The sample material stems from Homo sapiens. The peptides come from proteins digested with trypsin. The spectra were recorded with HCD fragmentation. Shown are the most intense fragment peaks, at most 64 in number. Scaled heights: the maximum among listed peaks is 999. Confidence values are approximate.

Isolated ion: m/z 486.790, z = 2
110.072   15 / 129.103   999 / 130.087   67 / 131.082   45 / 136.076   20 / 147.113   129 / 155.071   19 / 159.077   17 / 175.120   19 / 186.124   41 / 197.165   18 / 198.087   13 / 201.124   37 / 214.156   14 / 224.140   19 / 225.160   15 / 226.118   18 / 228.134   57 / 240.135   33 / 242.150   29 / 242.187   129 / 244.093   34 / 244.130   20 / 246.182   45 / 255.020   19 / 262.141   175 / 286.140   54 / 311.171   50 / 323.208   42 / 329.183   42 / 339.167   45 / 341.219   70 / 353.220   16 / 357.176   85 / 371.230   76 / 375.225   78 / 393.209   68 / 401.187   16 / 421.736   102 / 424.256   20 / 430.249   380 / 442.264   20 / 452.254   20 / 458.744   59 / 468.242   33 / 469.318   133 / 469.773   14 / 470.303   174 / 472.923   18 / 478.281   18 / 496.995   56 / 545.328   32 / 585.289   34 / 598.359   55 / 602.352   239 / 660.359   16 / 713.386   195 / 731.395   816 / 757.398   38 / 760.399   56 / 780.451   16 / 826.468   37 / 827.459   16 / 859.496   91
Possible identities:
- LKEGGLIDK (almost certain, 99%)
Modified residues: none; Molecular formula: C43H77N11O14; Explained intensity: 77%; Backbone bonds with an ion: 7 of 8; Species: Homo sapiens; Measured neutral mass: 971.565 Da; Order not shown by the fragments: G5-L6
Identified fragments: {"y_1-H2O": 129.103, "y_1-NH3": 130.087, "y_1": 147.113, "b_2-NH3": 225.160, "int(GGL)": 228.134, "b_2": 242.187, "int(EGG)": 244.093, "y_2-H2O": 244.130, "y_2": 262.141, "int(GGLI)": 341.219, "b_3-H2O": 353.220, "int(EGGL)": 357.176, "b_3": 371.230, "y_3": 375.225, "y_8-NH3^2": 421.736, "y_8^2": 430.249, "b_5-NH3": 468.242, "y_4-H2O": 470.303, "p-NH3^2": 478.281, "y_5": 545.328, "b_6": 598.359, "y_6": 602.352, "y_7-H2O": 713.386, "y_7": 731.395, "b_8": 826.468, "y_8": 859.496}